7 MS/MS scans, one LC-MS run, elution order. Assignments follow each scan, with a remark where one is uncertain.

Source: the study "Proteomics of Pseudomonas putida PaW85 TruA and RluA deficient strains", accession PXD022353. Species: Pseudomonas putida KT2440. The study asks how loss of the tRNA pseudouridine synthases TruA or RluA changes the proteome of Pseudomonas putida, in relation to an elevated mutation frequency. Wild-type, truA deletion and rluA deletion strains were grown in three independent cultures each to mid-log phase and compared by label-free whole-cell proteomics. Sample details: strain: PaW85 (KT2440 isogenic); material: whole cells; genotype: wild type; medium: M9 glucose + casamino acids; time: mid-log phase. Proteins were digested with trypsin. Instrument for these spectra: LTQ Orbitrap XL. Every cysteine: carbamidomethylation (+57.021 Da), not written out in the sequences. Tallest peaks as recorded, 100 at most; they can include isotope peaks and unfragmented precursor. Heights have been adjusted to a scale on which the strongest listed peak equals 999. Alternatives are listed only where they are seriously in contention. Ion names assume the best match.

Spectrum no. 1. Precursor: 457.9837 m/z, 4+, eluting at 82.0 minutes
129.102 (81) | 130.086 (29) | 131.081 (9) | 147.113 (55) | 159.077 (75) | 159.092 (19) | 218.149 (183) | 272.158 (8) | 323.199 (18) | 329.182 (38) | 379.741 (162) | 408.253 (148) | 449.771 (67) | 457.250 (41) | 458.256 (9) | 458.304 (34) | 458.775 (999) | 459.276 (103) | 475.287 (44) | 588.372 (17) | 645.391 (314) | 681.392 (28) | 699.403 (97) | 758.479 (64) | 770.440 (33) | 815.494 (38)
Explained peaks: 147.113 [y(1)], 218.149 [y(2)], 815.494 [y(7)], 408.253 [y(7)^2], 129.102 [y(1)-18], 130.086 [y(1)-17], 329.182 [y(3)-17], 159.092 [imm. W]
Peptide: WCYKPYDDLIKQAK as its M+1 isotope
Conf.: low, 40%
Other candidates: WCYKPYDDIIKQAK as its M+1 isotope [very low, 15%]

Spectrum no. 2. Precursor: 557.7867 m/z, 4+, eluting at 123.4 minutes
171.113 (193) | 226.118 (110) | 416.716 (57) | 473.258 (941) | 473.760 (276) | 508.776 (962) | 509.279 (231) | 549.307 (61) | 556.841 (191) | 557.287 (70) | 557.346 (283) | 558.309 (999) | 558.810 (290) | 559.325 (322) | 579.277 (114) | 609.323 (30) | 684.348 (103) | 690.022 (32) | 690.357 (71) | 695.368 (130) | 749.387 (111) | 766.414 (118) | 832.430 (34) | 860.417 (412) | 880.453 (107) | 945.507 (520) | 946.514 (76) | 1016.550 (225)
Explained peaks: 579.277 [y(5)], 226.118 [b(3)], 880.453 [b(16)-17^2]
Peptide: GPAENSEFLLKYVTVKPYDG as its M+1 isotope
Conf.: very low, 25%

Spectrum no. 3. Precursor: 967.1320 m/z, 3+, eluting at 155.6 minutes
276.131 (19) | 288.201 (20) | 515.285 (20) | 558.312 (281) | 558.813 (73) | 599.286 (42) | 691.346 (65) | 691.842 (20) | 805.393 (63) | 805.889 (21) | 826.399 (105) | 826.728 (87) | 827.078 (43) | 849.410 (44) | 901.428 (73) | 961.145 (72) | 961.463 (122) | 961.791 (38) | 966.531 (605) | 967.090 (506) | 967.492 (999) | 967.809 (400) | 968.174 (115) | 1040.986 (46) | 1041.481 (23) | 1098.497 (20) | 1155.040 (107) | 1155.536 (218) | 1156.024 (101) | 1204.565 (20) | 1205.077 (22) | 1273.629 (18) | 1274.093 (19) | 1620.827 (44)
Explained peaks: 288.201 [y(2)], 558.312 [y(9)^2], 805.393 [y(13)^2], 1040.986 [y(17)^2], 1098.497 [y(18)^2], 1155.040 [y(19)^2], 1204.565 [y(20)^2], 961.463 [prec-17^3], 558.813 [y(9)^2 13C], 805.889 [y(13)^2 13C], 961.791 [prec-17^3 13C], 1041.481 [y(17)^2 13C], 1155.536 [y(19)^2 13C]
Peptide: TPGVHVIDCPVDYSEN[Deamidated]DRILNSELR
Conf.: high, 85%

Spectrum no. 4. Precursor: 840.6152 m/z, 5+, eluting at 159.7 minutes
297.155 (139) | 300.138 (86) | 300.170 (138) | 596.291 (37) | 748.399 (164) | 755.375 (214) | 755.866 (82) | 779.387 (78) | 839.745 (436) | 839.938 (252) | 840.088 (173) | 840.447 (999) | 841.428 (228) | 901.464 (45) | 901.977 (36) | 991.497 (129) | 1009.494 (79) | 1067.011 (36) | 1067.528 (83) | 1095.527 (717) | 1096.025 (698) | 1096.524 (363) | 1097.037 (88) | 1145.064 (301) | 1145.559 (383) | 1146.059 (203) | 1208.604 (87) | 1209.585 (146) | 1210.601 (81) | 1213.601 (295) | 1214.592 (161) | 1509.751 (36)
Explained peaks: 779.387 [y(7)], 901.464 [y(16)^2], 1009.494 [y(18)^2], 1067.011 [y(19)^2], 1095.527 [y(20)^2], 1145.064 [y(21)^2], 300.170 [b(2)], 1213.601 [b(10)], 1509.751 [b(13)], 755.375 [b(13)^2], 297.155 [PQA internal], 300.138 [APM internal], 1096.025 [y(20)^2 13C], 1096.524 [y(20)^2 13C2], 1145.559 [y(21)^2 13C], 1146.059 [y(21)^2 13C2]
Peptide: IWEQTYVHGVPQAPMAVVGDSETTGTHIHFKPSAETFK as its M+3 isotope
Conf.: low, 60%

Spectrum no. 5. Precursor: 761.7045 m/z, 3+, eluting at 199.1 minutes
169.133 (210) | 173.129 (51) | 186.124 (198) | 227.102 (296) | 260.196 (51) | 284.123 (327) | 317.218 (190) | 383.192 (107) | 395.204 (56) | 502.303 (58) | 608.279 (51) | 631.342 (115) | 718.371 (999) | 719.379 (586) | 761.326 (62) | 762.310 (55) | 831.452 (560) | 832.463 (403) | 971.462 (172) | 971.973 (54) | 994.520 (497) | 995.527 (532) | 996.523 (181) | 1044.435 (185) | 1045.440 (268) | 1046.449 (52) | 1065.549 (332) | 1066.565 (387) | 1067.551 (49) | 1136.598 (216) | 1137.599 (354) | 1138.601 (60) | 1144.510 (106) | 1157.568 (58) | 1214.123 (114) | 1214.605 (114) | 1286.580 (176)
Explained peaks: 260.196 [y(2)], 317.218 [y(3)], 502.303 [y(5)], 631.342 [y(6)], 718.371 [y(7)], 831.452 [y(8)], 994.520 [y(9)], 1065.549 [y(10)], 1136.598 [y(11)], 284.123 [b(3)-17], 186.124 [KG internal], 227.102 [PE internal], 383.192 [PEGV internal], 719.379 [y(7) 13C], 995.527 [y(9) 13C], 996.523 [y(9) 13C2], 1137.599 [y(11) 13C], 1138.601 [y(11) 13C2]
Peptide: GDKGM[Oxidation]TASPEGVAAYLSENAGKL as its M+1 isotope
Conf.: high, 90%

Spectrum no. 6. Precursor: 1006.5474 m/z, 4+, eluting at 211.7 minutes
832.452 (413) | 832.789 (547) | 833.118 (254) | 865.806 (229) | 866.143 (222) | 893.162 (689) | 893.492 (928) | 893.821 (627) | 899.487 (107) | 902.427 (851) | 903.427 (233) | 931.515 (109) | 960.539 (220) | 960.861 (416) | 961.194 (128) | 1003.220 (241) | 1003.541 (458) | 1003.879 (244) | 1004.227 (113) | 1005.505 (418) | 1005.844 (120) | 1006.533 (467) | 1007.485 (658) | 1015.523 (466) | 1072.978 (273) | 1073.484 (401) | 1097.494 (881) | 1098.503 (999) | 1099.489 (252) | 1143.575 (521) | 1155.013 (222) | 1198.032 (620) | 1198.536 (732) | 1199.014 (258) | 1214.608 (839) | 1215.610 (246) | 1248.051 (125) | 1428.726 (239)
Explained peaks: 902.427 [y(7)], 1015.523 [y(8)], 1143.575 [y(9)], 1214.608 [y(10)], 1428.726 [y(12)], 832.452 [b(24)^3], 960.539 [b(28)^3], 1003.220 [b(29)^3], 832.789 [b(24)^3 13C], 833.118 [b(24)^3 13C2], 903.427 [y(7) 13C], 1215.610 [y(10) 13C]
Peptide: ATLLVLHGPNLNLLGTREPGHYGAVTLAQINQDLEQR as its M+1 isotope
Conf.: low, 55%

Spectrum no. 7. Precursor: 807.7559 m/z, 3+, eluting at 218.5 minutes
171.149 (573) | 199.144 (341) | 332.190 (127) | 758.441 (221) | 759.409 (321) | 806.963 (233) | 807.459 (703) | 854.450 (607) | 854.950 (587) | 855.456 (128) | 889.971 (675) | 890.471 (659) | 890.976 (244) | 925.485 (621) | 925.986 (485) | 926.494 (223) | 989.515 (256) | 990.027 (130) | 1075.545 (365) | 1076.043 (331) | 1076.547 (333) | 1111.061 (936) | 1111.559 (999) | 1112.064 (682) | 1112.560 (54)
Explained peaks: 854.450 [y(14)^2], 889.971 [y(15)^2], 925.485 [y(16)^2], 989.515 [y(17)^2], 1075.545 [y(19)^2], 1111.061 [y(20)^2], 199.144 [b(2)], 171.149 [a(2)], 854.950 [y(14)^2 13C], 855.456 [y(14)^2 13C2], 890.471 [y(15)^2 13C], 890.976 [y(15)^2 13C2], 925.986 [y(16)^2 13C], 926.494 [y(16)^2 13C2], 1076.043 [y(19)^2 13C], 1076.547 [y(19)^2 13C2], 1111.559 [y(20)^2 13C], 1112.064 [y(20)^2 13C2], 1112.560 [y(20)^2 13C3]
Peptide: VVAGDQAAGAQLQEMLRPFVYR as its M+2 isotope
Conf.: high, 90%